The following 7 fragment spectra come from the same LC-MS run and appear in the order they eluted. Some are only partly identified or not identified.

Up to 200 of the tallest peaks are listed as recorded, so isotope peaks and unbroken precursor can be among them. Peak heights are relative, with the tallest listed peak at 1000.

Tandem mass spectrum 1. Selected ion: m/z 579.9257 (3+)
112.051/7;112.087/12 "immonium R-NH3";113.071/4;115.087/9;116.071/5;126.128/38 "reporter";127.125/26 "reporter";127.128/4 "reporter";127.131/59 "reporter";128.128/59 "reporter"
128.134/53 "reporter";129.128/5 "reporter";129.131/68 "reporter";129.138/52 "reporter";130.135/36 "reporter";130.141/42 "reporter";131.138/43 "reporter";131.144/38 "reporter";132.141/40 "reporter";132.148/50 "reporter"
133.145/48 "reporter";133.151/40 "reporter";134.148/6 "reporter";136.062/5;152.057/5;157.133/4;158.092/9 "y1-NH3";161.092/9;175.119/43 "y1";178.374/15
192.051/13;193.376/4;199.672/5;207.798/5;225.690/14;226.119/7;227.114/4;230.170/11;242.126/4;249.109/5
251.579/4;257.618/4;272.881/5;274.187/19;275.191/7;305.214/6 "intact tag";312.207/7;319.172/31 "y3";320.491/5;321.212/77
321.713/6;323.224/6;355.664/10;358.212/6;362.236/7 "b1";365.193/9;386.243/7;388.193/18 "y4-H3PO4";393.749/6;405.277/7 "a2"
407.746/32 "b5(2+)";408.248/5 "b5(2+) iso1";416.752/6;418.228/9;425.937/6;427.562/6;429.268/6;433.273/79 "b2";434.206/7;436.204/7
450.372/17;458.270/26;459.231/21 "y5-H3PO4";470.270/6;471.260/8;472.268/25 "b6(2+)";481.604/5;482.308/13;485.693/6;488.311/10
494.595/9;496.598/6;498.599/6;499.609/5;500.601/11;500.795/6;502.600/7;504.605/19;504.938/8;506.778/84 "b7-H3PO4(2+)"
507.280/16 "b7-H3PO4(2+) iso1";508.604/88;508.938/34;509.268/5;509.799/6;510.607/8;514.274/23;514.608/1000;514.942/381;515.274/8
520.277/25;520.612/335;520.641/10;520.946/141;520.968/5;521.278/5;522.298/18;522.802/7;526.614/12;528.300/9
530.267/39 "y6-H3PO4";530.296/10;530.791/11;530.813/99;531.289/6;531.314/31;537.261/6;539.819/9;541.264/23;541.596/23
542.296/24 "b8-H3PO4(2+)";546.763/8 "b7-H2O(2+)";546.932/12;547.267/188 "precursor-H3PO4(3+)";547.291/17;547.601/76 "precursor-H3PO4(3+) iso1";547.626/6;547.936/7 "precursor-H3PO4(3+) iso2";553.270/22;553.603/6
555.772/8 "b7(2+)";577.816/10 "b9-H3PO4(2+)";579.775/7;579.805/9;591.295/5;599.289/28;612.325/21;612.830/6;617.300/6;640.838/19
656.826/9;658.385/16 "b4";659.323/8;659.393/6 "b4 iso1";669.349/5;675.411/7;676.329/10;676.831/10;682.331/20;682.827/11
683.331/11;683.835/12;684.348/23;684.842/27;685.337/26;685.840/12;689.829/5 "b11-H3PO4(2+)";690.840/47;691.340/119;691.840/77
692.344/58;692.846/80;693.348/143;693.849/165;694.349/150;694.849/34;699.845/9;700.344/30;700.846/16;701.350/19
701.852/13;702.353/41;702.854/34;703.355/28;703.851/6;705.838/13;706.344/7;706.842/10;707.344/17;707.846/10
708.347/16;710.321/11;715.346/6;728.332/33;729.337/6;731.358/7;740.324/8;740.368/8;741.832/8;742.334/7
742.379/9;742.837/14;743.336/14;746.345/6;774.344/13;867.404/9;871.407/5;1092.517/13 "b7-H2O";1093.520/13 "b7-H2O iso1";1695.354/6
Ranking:
  [TMTpro]-GAPQRES[Phospho]AAS[Phospho]GSR	strong, 90%
  [TMTpro]-GAPQRES[Phospho]AASGS[Phospho]R	very weak, 10%
Modifications: a TMTpro tag on the N-terminus, phosphorylation on S7 and phosphorylation on S10
Theoretical neutral mass: 1736.7569 Da
Organism: Mus musculus

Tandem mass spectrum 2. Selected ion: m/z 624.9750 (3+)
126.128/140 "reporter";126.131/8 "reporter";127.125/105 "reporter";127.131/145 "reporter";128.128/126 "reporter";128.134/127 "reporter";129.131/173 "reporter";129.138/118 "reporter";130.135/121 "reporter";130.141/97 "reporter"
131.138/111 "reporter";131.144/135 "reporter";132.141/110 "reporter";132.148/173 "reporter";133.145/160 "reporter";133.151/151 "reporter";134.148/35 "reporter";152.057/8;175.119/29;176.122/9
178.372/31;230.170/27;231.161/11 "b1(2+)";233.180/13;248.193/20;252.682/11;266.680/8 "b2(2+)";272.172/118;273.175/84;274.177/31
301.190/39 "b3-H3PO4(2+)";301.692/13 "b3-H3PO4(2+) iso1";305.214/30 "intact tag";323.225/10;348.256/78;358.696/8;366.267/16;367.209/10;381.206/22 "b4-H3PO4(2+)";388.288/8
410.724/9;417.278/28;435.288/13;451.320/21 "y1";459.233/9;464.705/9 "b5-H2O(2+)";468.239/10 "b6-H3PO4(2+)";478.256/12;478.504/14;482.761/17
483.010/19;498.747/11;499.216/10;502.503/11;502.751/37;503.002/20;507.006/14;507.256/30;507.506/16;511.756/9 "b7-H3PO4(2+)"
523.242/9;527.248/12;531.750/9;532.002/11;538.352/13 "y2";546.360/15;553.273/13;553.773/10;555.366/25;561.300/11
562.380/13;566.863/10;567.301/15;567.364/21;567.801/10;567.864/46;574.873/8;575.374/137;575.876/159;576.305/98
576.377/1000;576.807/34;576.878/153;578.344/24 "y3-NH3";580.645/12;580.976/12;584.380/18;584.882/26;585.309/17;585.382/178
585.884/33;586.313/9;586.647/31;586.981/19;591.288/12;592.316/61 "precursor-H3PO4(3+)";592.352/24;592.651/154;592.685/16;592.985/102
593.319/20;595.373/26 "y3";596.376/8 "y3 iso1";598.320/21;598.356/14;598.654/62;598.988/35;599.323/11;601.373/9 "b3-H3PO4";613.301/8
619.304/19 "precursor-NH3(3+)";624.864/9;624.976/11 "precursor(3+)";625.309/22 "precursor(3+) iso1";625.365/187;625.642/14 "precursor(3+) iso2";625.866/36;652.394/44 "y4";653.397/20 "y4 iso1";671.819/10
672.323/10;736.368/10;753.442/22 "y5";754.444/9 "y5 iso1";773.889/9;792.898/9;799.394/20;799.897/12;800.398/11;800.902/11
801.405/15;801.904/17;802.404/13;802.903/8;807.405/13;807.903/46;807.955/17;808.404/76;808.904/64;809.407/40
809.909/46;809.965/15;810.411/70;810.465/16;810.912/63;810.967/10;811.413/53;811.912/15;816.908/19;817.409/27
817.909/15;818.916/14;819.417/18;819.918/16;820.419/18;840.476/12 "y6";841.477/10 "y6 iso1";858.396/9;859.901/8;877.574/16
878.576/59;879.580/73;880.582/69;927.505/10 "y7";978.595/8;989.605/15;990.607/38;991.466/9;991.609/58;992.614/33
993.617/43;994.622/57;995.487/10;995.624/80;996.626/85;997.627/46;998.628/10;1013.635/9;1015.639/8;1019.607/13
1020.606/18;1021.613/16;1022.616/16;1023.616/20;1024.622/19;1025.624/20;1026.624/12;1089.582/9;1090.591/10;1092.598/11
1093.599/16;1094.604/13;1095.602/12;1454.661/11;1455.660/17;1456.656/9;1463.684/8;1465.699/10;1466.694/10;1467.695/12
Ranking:
  [TMTpro]-RAS[Phospho]C[Carbamidomethyl]SSSTGGSK[TMTpro]	moderate, 80%
  [TMTpro]-RASC[Carbamidomethyl]SS[Phospho]STGGSK[TMTpro]	very weak, 5%
  something else	very weak, 15%
Organism: Mus musculus

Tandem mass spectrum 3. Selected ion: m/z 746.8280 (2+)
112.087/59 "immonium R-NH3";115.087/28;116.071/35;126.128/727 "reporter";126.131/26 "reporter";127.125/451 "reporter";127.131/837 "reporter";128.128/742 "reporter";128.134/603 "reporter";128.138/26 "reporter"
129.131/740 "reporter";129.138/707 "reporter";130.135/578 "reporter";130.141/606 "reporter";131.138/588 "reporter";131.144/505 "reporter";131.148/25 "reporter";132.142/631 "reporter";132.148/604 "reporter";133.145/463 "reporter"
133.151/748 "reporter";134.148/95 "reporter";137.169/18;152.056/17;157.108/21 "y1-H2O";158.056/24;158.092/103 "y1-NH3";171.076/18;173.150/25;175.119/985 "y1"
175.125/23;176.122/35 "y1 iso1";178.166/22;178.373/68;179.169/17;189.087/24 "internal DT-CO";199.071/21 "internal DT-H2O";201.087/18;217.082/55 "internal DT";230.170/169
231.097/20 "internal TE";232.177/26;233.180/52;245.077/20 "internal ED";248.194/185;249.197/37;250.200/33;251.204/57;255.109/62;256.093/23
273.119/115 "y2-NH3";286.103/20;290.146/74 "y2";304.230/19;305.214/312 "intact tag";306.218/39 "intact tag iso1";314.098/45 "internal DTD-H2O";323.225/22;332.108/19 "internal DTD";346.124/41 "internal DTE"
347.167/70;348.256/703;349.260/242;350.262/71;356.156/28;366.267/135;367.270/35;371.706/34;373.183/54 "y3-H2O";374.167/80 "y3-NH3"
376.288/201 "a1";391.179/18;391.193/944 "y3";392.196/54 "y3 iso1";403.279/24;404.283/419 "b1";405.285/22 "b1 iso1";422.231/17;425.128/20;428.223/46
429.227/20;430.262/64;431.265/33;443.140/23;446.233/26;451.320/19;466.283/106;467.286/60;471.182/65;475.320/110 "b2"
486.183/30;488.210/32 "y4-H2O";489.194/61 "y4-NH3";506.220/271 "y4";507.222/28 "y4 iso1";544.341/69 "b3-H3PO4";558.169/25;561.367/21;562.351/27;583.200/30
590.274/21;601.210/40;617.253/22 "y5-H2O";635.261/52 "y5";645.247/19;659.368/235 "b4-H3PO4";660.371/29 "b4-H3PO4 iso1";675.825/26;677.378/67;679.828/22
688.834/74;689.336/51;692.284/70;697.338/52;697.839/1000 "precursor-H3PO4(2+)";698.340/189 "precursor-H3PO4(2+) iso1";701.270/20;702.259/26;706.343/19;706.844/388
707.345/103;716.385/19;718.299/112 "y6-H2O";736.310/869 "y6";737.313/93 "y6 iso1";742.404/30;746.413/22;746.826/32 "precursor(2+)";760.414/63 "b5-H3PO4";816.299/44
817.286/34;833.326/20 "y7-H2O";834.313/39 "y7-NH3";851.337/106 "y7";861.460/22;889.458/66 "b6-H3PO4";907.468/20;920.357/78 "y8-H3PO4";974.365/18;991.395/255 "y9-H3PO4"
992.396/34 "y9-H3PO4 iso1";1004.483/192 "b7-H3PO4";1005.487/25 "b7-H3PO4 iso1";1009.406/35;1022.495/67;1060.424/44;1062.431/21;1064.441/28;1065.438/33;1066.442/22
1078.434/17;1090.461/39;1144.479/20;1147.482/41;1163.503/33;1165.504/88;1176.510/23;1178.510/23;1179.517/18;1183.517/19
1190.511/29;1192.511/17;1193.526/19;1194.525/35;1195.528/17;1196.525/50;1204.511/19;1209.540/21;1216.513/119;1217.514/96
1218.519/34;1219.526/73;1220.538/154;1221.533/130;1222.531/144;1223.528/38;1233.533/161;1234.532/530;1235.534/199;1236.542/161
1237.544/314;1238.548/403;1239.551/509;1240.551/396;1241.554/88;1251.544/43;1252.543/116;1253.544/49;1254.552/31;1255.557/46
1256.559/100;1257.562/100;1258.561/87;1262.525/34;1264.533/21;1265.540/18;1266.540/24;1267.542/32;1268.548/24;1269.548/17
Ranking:
  [TMTpro]-VAS[Phospho]DTEDTDR	very strong, 98%
Modifications: a TMTpro tag on the N-terminus and phosphorylation on S3
Theoretical neutral mass: 1491.6415 Da
Organism: Mus musculus

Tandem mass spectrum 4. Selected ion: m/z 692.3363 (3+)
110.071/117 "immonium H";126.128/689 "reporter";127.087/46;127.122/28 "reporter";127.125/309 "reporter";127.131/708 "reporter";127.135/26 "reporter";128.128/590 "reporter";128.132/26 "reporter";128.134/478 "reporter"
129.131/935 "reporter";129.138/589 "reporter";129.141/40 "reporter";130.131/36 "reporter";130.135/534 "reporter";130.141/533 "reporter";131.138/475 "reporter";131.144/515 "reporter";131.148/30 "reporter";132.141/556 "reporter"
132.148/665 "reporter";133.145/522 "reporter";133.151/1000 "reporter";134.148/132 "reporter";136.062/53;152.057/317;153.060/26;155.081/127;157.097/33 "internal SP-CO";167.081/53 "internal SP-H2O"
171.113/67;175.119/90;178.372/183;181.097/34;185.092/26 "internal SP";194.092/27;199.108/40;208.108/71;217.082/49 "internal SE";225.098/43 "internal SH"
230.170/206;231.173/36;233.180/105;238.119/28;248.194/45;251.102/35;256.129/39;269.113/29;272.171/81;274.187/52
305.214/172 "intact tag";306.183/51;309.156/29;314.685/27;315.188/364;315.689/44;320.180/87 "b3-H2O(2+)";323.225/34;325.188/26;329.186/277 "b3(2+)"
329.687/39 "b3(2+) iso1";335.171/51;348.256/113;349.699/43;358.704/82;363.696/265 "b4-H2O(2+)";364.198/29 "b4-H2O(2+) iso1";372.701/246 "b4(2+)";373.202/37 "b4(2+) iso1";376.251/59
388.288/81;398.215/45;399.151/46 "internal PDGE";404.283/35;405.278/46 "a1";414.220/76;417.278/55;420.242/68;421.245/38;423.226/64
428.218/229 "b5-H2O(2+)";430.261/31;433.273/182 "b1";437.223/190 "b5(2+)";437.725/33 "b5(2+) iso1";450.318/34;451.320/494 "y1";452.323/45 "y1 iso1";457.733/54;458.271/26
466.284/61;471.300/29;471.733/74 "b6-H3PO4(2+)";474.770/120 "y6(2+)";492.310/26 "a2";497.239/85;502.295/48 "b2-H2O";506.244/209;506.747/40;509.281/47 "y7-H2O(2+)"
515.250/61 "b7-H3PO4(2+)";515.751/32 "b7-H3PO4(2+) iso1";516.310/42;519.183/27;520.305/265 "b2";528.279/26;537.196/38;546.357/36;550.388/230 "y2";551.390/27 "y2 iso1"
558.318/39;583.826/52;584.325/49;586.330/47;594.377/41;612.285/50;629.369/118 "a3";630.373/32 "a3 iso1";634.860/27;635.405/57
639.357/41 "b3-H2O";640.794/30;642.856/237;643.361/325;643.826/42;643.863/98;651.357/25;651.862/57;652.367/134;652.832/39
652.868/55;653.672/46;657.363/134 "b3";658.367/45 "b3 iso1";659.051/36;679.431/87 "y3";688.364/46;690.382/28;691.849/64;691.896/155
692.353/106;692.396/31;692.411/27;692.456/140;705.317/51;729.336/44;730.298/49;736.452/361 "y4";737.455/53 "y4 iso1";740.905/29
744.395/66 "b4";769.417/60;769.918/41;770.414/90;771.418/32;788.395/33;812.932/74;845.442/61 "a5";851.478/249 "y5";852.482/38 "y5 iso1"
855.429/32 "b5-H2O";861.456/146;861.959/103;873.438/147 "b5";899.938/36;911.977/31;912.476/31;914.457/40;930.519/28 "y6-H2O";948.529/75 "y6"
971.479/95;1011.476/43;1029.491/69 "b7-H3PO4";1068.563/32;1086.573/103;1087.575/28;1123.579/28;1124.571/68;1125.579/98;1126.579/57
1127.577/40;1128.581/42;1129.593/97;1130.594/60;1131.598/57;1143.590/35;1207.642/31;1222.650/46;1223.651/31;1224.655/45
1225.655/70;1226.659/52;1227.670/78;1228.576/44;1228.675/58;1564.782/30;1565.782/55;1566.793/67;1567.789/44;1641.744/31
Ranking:
  [TMTpro]-QSHSES[Phospho]SPDGEVK[TMTpro]	moderate, 65%
  [TMTpro]-QSHSESS[Phospho]PDGEVK[TMTpro]	very weak, 30%
Organism: Mus musculus

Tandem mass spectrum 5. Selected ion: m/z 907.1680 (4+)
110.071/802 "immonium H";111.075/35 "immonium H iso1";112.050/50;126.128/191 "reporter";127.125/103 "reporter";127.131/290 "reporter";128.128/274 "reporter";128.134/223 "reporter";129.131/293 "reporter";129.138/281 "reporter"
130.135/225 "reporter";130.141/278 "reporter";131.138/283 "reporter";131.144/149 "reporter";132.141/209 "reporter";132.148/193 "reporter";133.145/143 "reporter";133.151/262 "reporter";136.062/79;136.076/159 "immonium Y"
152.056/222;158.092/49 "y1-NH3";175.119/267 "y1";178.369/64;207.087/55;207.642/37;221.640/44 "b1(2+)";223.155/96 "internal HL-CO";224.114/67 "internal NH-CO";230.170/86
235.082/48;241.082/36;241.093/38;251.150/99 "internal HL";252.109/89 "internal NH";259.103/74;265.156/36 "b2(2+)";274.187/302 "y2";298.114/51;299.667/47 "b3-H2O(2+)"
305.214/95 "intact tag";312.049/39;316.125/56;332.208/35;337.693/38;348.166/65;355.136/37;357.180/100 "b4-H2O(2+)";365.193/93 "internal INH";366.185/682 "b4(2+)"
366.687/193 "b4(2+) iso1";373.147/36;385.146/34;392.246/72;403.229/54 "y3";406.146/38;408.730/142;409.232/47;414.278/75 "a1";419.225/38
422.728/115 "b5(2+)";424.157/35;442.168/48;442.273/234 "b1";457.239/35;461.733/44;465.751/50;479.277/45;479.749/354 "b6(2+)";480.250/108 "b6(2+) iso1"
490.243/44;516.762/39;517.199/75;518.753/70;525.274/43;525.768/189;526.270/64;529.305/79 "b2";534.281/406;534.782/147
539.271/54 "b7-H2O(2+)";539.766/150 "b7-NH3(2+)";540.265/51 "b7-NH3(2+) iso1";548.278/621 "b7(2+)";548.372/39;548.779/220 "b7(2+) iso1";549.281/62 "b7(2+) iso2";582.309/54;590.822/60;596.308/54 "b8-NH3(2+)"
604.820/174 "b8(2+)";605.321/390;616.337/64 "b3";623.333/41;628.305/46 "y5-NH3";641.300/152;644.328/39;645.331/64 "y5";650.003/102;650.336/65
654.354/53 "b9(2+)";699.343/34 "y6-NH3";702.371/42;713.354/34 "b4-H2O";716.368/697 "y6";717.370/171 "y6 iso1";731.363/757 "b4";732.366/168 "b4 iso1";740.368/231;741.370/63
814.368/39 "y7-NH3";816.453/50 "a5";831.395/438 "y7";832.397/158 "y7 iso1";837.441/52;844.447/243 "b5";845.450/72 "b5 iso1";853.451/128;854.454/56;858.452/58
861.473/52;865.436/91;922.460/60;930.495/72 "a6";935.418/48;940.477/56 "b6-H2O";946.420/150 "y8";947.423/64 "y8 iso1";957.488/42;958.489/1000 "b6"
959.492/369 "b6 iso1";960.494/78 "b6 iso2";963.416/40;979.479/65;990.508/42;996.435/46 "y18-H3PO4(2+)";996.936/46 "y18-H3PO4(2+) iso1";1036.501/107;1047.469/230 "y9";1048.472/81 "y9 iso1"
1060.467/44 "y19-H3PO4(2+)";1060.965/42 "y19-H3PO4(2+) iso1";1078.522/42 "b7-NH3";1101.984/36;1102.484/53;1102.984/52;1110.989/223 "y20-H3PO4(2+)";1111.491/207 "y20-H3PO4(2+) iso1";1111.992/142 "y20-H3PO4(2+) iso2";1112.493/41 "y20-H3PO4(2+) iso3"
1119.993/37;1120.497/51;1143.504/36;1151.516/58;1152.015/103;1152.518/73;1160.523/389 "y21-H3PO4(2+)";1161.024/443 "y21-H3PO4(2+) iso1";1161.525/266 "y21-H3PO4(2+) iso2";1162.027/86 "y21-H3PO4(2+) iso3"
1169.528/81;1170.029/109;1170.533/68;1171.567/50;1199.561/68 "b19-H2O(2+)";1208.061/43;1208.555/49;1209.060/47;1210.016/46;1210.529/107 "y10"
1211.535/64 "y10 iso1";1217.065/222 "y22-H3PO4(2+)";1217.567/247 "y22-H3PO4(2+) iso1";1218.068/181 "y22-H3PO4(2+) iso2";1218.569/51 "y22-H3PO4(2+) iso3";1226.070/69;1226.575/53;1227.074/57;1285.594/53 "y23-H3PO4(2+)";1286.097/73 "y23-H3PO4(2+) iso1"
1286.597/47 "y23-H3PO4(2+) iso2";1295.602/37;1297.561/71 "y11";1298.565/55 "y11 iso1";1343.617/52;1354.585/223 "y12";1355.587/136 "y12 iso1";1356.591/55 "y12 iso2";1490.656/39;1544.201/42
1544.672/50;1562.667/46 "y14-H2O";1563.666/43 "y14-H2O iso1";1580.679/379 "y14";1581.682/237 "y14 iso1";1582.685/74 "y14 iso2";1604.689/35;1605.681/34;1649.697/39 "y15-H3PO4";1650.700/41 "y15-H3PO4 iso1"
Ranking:
  [TMTpro]-HSSDINHLVTQGRES[Phospho]PEGSYTDDANQEVR	very strong, 98%
Modifications: a TMTpro tag on the N-terminus and phosphorylation on S15
Theoretical neutral mass: 3624.6403 Da
Organism: Mus musculus

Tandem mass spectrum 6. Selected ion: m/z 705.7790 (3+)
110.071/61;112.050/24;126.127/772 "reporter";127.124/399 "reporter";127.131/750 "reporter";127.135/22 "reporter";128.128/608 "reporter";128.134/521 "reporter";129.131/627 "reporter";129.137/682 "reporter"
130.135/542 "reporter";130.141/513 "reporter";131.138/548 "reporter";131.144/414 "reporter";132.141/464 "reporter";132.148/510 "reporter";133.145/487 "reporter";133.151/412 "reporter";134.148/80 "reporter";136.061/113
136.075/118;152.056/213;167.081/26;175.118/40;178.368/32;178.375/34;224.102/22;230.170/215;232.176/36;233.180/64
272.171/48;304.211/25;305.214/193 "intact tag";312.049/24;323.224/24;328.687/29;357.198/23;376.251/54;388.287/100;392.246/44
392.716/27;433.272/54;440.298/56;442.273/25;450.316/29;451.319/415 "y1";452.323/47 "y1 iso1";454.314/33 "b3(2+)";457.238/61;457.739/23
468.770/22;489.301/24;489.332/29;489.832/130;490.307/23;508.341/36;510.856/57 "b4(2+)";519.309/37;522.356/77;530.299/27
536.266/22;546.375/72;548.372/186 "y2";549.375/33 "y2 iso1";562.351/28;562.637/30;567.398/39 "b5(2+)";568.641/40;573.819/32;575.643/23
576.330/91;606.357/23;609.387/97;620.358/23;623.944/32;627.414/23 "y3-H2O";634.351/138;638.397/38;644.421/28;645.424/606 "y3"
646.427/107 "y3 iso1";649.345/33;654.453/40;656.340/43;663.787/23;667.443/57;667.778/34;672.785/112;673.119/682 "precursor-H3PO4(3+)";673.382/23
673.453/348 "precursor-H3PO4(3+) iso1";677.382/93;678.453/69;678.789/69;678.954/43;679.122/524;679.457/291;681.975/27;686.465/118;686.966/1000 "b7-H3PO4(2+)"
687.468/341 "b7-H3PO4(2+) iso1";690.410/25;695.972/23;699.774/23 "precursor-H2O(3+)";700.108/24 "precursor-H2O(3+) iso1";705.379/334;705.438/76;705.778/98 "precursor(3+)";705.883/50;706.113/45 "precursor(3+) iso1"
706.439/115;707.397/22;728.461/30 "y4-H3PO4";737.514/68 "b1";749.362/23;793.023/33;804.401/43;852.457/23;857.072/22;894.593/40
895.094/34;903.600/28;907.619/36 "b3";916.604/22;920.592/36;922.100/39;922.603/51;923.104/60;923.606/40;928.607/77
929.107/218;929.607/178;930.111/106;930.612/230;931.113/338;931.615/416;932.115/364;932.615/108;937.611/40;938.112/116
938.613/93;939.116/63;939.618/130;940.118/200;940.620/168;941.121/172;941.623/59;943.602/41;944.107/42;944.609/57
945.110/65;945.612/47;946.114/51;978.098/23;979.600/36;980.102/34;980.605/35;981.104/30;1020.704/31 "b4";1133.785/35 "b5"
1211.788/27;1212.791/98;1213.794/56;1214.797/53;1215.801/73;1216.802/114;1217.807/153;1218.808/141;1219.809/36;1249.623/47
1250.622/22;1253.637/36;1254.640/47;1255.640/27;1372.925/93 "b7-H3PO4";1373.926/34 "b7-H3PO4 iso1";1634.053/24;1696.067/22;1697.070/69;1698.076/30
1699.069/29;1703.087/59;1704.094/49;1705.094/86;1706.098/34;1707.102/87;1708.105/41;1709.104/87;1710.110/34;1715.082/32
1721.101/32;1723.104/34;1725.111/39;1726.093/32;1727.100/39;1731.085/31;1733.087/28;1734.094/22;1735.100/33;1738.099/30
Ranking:
  [TMTpro]-K[TMTpro]VAIIRT[Phospho]PPK[TMTpro]	very strong, 99%
Modifications: a TMTpro tag on the N-terminus, a TMTpro tag on K1, phosphorylation on T7 and a TMTpro tag on K10
Theoretical neutral mass: 2114.3162 Da
Organism: Mus musculus

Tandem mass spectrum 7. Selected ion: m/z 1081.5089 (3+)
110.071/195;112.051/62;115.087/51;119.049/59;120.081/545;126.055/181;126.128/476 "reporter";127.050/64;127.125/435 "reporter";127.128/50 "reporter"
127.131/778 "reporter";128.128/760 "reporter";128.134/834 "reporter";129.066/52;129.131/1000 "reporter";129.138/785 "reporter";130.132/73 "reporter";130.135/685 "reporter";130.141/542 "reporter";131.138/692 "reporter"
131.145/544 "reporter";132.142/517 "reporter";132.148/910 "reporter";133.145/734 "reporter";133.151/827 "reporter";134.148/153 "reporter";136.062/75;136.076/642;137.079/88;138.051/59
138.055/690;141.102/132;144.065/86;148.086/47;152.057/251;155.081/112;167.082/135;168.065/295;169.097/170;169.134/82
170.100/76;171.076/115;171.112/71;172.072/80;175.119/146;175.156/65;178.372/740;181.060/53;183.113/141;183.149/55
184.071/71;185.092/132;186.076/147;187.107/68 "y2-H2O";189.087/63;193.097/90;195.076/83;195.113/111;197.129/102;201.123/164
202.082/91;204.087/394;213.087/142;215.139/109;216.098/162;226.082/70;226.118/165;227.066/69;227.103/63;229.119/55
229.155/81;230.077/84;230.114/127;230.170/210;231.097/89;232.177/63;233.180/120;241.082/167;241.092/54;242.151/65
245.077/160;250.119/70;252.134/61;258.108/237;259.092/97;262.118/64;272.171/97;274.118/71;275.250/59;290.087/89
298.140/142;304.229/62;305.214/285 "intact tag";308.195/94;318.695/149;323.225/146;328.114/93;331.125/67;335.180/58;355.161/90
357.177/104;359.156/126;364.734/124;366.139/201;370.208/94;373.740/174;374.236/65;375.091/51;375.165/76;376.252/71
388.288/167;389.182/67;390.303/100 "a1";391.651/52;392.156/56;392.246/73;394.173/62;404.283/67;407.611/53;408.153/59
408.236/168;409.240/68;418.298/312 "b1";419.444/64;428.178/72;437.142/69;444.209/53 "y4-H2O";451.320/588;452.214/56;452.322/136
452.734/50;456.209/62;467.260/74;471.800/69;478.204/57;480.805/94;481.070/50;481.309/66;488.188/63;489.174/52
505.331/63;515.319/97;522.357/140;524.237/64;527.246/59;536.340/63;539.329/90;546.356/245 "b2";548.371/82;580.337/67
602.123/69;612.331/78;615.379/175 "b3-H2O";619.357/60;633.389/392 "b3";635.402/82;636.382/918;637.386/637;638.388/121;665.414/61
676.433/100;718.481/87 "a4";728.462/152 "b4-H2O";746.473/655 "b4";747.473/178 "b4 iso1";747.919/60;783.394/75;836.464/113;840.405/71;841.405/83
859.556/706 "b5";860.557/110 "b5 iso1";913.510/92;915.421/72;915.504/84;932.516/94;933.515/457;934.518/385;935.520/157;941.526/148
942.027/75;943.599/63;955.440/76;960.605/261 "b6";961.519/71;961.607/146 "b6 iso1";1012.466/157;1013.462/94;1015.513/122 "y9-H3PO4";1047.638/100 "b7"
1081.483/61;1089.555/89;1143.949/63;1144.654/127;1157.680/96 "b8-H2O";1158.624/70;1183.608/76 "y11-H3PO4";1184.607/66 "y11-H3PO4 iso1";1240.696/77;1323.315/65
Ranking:
  [TMTpro]-LQSLLTSQENSSTTS[Phospho]PARNSLT[Phospho]QEVS	very weak, 20%
  [TMTpro]-LQSLLTSQENSSTTS[Phospho]PARNS[Phospho]LTQEVS	very weak, 20%
  [TMTpro]-LQSLLTS[Phospho]QENSSTTSPARNSLT[Phospho]QEVS	very weak, 10%
  [TMTpro]-LQSLLTS[Phospho]QENSSTTSPARNS[Phospho]LTQEVS	very weak, 10%
  something else	weak, 40%

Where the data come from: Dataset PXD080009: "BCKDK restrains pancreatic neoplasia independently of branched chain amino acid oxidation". The origin of the sample is Mus musculus. Sample details: material: pancreas tissue; extract: phosphopeptide enrichment (Fe-NTA). The protease used was trypsin. Instrument used: Orbitrap Fusion Lumos. Fragmentation used: HCD.